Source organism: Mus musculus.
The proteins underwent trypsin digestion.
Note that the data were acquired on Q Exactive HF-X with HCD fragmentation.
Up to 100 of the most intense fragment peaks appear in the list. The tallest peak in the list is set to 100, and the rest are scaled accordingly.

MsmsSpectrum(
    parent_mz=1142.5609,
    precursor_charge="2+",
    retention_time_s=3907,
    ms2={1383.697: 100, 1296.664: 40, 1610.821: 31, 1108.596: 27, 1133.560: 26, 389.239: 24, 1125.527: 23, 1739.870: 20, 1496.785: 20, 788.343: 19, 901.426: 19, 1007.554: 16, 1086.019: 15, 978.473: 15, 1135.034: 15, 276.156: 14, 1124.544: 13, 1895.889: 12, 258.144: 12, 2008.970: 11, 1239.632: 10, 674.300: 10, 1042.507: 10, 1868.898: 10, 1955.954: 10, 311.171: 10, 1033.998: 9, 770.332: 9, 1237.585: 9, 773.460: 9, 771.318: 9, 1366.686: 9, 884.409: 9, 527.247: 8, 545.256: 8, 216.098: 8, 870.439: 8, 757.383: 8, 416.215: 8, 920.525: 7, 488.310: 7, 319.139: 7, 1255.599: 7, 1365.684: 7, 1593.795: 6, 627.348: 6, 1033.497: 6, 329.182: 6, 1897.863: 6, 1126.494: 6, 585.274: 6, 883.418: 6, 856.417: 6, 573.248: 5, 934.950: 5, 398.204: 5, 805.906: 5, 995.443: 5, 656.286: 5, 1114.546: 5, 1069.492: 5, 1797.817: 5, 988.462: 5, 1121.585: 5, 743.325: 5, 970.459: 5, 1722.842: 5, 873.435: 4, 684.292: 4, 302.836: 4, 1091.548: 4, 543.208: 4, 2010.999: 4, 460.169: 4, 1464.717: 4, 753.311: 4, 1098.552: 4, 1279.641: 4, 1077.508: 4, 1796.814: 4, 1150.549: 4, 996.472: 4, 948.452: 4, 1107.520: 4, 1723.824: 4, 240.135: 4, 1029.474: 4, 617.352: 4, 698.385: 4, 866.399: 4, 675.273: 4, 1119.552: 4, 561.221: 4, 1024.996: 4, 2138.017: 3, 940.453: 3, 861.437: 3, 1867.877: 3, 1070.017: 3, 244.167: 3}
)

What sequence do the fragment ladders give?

The neutral mass calculated from the precursor m/z 1142.5609 and charge 2+ is 2283.107 Da.

Start at 19.018 (water plus a proton) and follow the y series from the C-terminus:
y2 276.156: +257.138 = a gap that could be E + K, or R + T
y3 389.239: +113.083 = L/I
y4 488.310: +99.071 = V
y5 617.352: +129.042 = E
y6 773.460: +156.108 = R
y7 920.525: +147.065 = F
y8 1007.554: +87.029 = S
y9 1108.596: +101.042 = T
y10 1239.632: +131.036 = M
y11 1296.664: +57.032 = G
y12 1383.697: +87.033 = S
y13 1496.785: +113.088 = L/I
y14 1610.821: +114.036 = N
y15 1739.870: +129.049 = E
y16 1868.898: +129.028 = E
From the last y ion to the intact peptide (MH+): 415.22 = a gap of unknown composition

Take a proton (1.007) as the start and read the b series from the N-terminus:
b 329.182: +328.175 = a gap of unknown composition
b 416.215: +87.033 = S
b 545.256: +129.041 = E
b 674.300: +129.044 = E
b 788.343: +114.043 = N
b 901.426: +113.083 = L/I
b 988.462: +87.036 = S
b 1796.814: +808.352 = a gap of unknown composition
b 1895.889: +99.075 = V
b 2008.970: +113.081 = L/I
b 2138.017: +129.047 = E
Last b -> MH+ - H2O (whole peptide): 128.09 = K

Sequence with mass gaps: <328.175>SEENLSGMTSFREVLEK. Mass does not tell L from I, so L stands for either.

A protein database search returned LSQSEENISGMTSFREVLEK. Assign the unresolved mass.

328.175 = LSQ (calculated 328.175)
Peptide mass: 2283.105 Da (calculated).

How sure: high, 99%
Identified fragments:
* 276.156 = y2 +EK
* 389.239 = y3 +L
* 488.310 = y4 +V
* 617.352 = y5 +E
* 773.460 = y6 +R
* 920.525 = y7 +F
* 1007.554 = y8 +S
* 1108.596 = y9 +T
* 1239.632 = y10 +M
* 1296.664 = y11 +G
* 1383.697 = y12 +S
* 1496.785 = y13 +I
* 1610.821 = y14 +N
* 805.906 = y14++
* 1739.870 = y15 +E
* 870.439 = y15++
* 1868.898 = y16 +E
* 934.950 = y16++
* 1955.954 = y17 +S
* 978.473 = y17++
* 1042.507 = y18++ +Q
* 1086.019 = y19++ +S
* 329.182 = b3 +LSQ
* 416.215 = b4 +S
* 545.256 = b5 +E
* 674.300 = b6 +E
* 788.343 = b7 +N
* 901.426 = b8 +I
* 988.462 = b9 +S
* 1796.814 = b16
* 1895.889 = b17 +V
* 948.452 = b17++
* 2008.970 = b18 +L
* 2138.017 = b19 +E
* 1069.492 = b19++
* 258.144 = y2-H2O
* 1279.641 = y11-NH3
* 1365.684 = y12-H2O
* 1366.686 = y12-NH3
* 1593.795 = y14-NH3
* 1722.842 = y15-NH3
* 861.437 = y15-H2O++
* 1033.497 = y18-H2O++
* 1033.998 = y18-NH3++
* 1077.508 = y19-NH3++
* 311.171 = b3-H2O
* 398.204 = b4-H2O
* 527.247 = b5-H2O
* 656.286 = b6-H2O
* 770.332 = b7-H2O
* 771.318 = b7-NH3
* 883.418 = b8-H2O
* 884.409 = b8-NH3
* 970.459 = b9-H2O
* 996.472 = b18-NH3++
* 873.435 = a8
* 1867.877 = a17
* 1133.560 = prec-H2O++
* 216.098 = int. SQ
* 460.169 = int. SEEN
* 1797.817 = b16 13C